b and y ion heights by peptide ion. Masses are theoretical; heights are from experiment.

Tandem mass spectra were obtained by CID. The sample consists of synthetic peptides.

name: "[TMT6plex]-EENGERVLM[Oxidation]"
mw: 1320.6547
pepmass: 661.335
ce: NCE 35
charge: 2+
mz: [279.137, 359.213, 378.206, 472.735, 488.255, 522.270, 534.307, 578.812, 602.298, 720.371, 788.362, 834.414, 944.464, 963.456, 1043.532, 1156.616]
intensity: [3, 10, 2, 27, 18, 22, 12, 100, 5, 4, 21, 12, 1, 8, 2, 3]
assignment: ["y2", "b1", "y3", "b6^2", "b2", "b7^2", "y4", "b8^2", "b3", "y6", "b5", "y7", "b6", "y8", "b7", "b8"]

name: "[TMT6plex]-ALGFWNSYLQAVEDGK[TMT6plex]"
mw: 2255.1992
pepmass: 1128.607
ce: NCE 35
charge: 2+
mz: [376.276, 414.291, 433.297, 471.313, 548.324, 618.381, 626.343, 677.367, 726.880, 776.435, 804.461, 819.920, 847.472, 893.454, 918.503, 921.965, 975.531, 978.507, 1005.536, 1088.615, 1168.599, 1251.678, 1281.683, 1338.710, 1409.741, 1452.753, 1480.779, 1579.847, 1638.833, 1708.890, 1785.901, 1823.917, 1842.922, 1880.938, 1956.006]
intensity: [6, 16, 100, 19, 21, 38, 1, 33, 2, 35, 20, 1, 46, 1, 36, 5, 18, 6, 29, 36, 23, 20, 29, 23, 28, 28, 16, 21, 19, 14, 6, 57, 12, 4, 6]
assignment: ["y1", "b2", "y2", "b3", "y3", "b4", "y9^2", "y4", "y11^2", "y5", "b5", "y12^2", "y6", "y13^2", "b6", "y14^2", "y7", "y15^2", "b7", "y8", "b8", "y9", "b9", "y10", "b10", "y11", "b11", "b12", "y12", "b13", "y13", "b14", "y14", "b15", "y15"]

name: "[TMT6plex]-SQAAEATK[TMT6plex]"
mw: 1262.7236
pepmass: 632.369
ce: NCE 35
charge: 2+
mz: [317.202, 374.724, 376.276, 445.261, 474.272, 477.323, 516.298, 548.361, 587.335, 677.403, 716.378, 748.440, 787.415, 819.477, 888.462, 947.536]
intensity: [23, 3, 46, 49, 2, 40, 53, 100, 53, 46, 82, 67, 37, 52, 24, 29]
assignment: ["b1", "y5^2", "y1", "b2", "y7^2", "y2", "b3", "y3", "b4", "y4", "b5", "y5", "b6", "y6", "b7", "y7"]

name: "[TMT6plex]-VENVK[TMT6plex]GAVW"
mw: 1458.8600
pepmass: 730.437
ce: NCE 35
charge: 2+
mz: [329.239, 458.281, 514.829, 543.340, 572.324, 578.858, 628.392, 671.393, 789.482, 888.550, 1002.593, 1131.636, 1156.709]
intensity: [5, 7, 16, 13, 5, 82, 100, 5, 6, 3, 9, 8, 1]
assignment: ["b1", "b2", "b5^2", "b6^2", "b3", "b7^2", "b8^2", "b4", "y5", "y6", "y7", "y8", "b7"]

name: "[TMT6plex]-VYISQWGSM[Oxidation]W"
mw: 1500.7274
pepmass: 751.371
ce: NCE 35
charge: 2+
mz: [329.239, 352.133, 439.165, 492.302, 496.186, 605.386, 682.265, 692.418, 810.324, 820.477, 897.356, 1006.556, 1010.440, 1063.577, 1150.609, 1173.503, 1297.645]
intensity: [11, 23, 11, 16, 39, 82, 76, 29, 15, 95, 52, 100, 10, 40, 29, 13, 24]
assignment: ["b1", "y2", "y3", "b2", "y4", "b3", "y5", "b4", "y6", "b5", "y7", "b6", "y8", "b7", "b8", "y9", "b9"]

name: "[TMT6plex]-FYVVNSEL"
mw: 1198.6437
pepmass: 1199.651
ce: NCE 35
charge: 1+
mz: [377.239, 540.302, 639.370, 738.439, 823.420, 852.482, 939.514, 1068.556]
intensity: [13, 51, 79, 76, 1, 57, 42, 100]
assignment: ["b1", "b2", "b3", "b4", "y7", "b5", "b6", "b7"]

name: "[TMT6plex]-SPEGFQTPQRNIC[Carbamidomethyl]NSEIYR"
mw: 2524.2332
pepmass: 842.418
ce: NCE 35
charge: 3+
mz: [317.202, 338.182, 451.266, 543.298, 580.309, 600.319, 662.825, 667.341, 679.357, 736.378, 747.387, 775.381, 781.384, 792.920, 825.904, 872.936, 875.446, 889.934, 929.957, 941.415, 963.468, 973.473, 976.494, 991.979, 1037.994, 1054.499, 1056.500, 1094.536, 1105.026, 1168.542, 1176.068, 1201.605]
intensity: [13, 3, 12, 14, 2, 9, 2, 5, 8, 8, 10, 12, 6, 8, 4, 6, 12, 3, 12, 12, 4, 8, 13, 53, 65, 7, 5, 23, 100, 15, 15, 2]
assignment: ["b1", "y2", "y3", "b3", "y4", "b4", "y10^2", "y5", "b10^2", "b11^2", "b5", "y12^2", "y6", "b12^2", "y13^2", "b13^2", "b6", "y14^2", "b14^2", "y7", "y15^2", "b15^2", "b7", "y16^2", "b16^2", "y8", "y17^2", "b17^2", "y18^2", "y9", "b18^2", "b9"]

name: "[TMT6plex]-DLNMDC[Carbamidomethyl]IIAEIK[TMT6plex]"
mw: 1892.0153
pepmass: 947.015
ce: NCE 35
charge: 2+
mz: [345.197, 376.276, 458.281, 489.360, 572.324, 595.836, 618.402, 661.357, 689.440, 703.365, 718.378, 774.920, 802.524, 818.392, 915.608, 1075.638, 1091.506, 1190.665, 1204.590, 1275.627, 1404.670, 1517.754, 1548.833]
intensity: [12, 49, 3, 29, 3, 1, 3, 1, 32, 2, 4, 4, 5, 26, 100, 19, 1, 3, 21, 4, 9, 28, 13]
assignment: ["b1", "y1", "b2", "y2", "b3", "y8^2", "y3", "y9^2", "y4", "b4", "y10^2", "y11^2", "y5", "b5", "y6", "y7", "b7", "y8", "b8", "b9", "b10", "b11", "y11"]

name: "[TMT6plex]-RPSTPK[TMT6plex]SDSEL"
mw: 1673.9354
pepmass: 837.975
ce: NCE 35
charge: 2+
mz: [386.271, 563.361, 606.877, 664.390, 671.404, 707.906, 772.428, 1004.546, 1289.679]
intensity: [7, 3, 2, 100, 1, 4, 26, 5, 15]
assignment: ["b1", "b6^2", "b7^2", "b8^2", "b4", "b9^2", "b10^2", "y7", "y10"]

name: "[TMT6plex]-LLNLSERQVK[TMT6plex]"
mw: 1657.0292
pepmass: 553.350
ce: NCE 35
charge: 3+
mz: [343.254, 376.276, 380.256, 444.777, 456.338, 475.344, 488.293, 528.324, 544.835, 570.381, 592.353, 601.856, 603.403, 641.888, 658.398, 683.465, 770.497, 899.540]
intensity: [21, 100, 79, 3, 17, 38, 10, 83, 21, 28, 31, 28, 48, 34, 66, 31, 21, 28]
assignment: ["b1", "y1", "y4^2", "y5^2", "b2", "y2", "y6^2", "b7^2", "y7^2", "b3", "b8^2", "y8^2", "y3", "b9^2", "y9^2", "b4", "b5", "b6"]

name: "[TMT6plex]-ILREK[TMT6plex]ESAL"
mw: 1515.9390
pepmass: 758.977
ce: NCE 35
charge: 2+
mz: [343.254, 456.338, 549.874, 587.853, 612.439, 614.395, 657.911, 693.429, 741.482, 776.472, 905.514, 1061.615, 1174.699]
intensity: [11, 7, 15, 9, 11, 100, 47, 96, 60, 20, 9, 4, 11]
assignment: ["b1", "b2", "b5^2", "y8^2", "b3", "b6^2", "b7^2", "b8^2", "b4", "y5", "y6", "y7", "y8"]

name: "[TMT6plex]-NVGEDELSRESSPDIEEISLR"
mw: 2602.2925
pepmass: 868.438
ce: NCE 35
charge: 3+
mz: [288.203, 344.213, 375.235, 430.248, 443.282, 488.319, 500.303, 536.288, 579.804, 615.320, 617.362, 623.320, 629.346, 679.841, 687.841, 723.357, 744.373, 746.404, 765.892, 766.873, 809.408, 815.400, 872.913, 873.415, 929.455, 930.471, 974.515, 986.499, 987.984, 993.976, 1052.506, 1058.498, 1071.568, 1073.531, 1081.016, 1115.040, 1130.551, 1158.600, 1215.098, 1229.632, 1245.632, 1358.675, 1374.675, 1445.707]
intensity: [2, 10, 2, 3, 8, 25, 7, 3, 2, 14, 22, 3, 14, 12, 7, 15, 71, 10, 5, 22, 14, 86, 10, 36, 8, 100, 10, 17, 19, 32, 7, 61, 27, 7, 36, 12, 19, 15, 25, 2, 10, 2, 8, 2]
assignment: ["y2", "b1", "y3", "y7^2", "b2", "y4", "b3", "y9^2", "y10^2", "b9^2", "y5", "y11^2", "b4", "b10^2", "y12^2", "b11^2", "b5", "y6", "y13^2", "b12^2", "y14^2", "b13^2", "b14^2", "b6", "b15^2", "y16^2", "y8", "b7", "y17^2", "b16^2", "y18^2", "b17^2", "y9", "b8", "y19^2", "b18^2", "y20^2", "y10", "b20^2", "b9", "y11", "b10", "y12", "b11"]

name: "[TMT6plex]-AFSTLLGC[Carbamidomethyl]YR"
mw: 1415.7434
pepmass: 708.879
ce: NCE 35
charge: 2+
mz: [301.207, 334.663, 338.182, 448.276, 485.245, 498.213, 535.308, 555.234, 558.779, 636.355, 668.318, 749.440, 781.403, 862.524, 882.450, 919.545, 969.482, 1079.576, 1116.551, 1242.639]
intensity: [55, 12, 12, 35, 5, 21, 22, 53, 7, 64, 80, 97, 40, 100, 38, 58, 67, 34, 98, 17]
assignment: ["b1", "y5^2", "y2", "b2", "y8^2", "y3", "b3", "y4", "y9^2", "b4", "y5", "b5", "y6", "b6", "y7", "b7", "y8", "b8", "y9", "b9"]